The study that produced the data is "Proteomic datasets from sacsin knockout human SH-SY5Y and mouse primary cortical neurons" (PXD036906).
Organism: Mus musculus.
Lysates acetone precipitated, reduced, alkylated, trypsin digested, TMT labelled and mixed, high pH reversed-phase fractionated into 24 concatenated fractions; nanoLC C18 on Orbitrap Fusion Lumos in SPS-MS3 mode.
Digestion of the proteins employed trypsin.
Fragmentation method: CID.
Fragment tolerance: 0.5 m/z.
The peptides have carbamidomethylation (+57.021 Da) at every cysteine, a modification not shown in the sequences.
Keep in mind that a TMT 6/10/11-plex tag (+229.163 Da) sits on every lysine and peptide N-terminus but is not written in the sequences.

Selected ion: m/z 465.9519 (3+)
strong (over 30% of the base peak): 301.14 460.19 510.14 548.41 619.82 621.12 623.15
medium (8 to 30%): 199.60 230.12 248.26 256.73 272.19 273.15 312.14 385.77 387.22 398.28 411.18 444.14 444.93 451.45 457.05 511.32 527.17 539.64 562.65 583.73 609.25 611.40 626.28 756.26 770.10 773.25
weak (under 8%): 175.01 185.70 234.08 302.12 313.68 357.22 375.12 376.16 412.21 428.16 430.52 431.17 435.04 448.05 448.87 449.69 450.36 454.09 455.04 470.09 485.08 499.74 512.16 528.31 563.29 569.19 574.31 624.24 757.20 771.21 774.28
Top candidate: APPQFVVRPR (prob. 0.99)
Molecular formula: C62[13C]4H107N18[15N]O14; Theoretical neutral mass: 1394.8349 Da; Precursor error: -0.8 ppm; Intensity explained: 47%; Bond coverage: 9 of 9; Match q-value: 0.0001; Taxon: Mus musculus; Precursor neutral mass: 1394.834 Da
Ions assigned: y(1) at 175.01, y(2) at 272.19, y(3) at 428.16, y(4) at 527.17, y(5) at 626.28, y(5)²⁺ at 313.68, y(6) at 773.25, y(6)²⁺ at 387.22, y(7)²⁺ at 451.45, y(8)²⁺ at 499.74, y(9)²⁺ at 548.41, b(1) at 301.14, b(2) at 398.28, b(4) at 623.15, b(5)²⁺ at 385.77, b(8)²⁺ at 562.65, b(9)²⁺ at 611.40, y(3)-NH3 at 411.18, p-H2O³⁺ at 460.19, y(3)-NH3 isotope at 412.21, y(4) isotope at 528.31, b(4) isotope at 624.24, y(6) isotope at 774.28